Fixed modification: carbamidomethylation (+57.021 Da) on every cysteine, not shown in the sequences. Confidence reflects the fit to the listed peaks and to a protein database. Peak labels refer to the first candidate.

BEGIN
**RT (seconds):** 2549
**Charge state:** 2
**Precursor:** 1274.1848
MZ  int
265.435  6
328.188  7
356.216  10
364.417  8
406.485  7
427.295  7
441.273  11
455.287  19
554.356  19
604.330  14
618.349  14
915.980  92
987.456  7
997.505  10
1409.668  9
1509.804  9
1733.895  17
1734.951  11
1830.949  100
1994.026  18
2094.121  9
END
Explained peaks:
y16	1733.895
y17 +P	1830.949
y17^2	915.980
y18 +Y	1994.026
y18^2	997.505
b3 +ILE	356.216
b4 +V	455.287
b5 +V	554.356
a4	427.295
internal-EVV	328.188
internal-LEVV	441.273
Plausible peptides:
1. ILEVVYPPQVTTADLAEYLADVK (0.60)

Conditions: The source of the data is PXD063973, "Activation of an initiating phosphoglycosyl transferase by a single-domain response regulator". Sampled organism(s): Myxococcus xanthus DK 1622. Sample conditions: strain: DK1622 background; material: cells. The protein sample was treated with trypsin for digestion. Instrument = Orbitrap Exploris 480; fragmentation = HCD.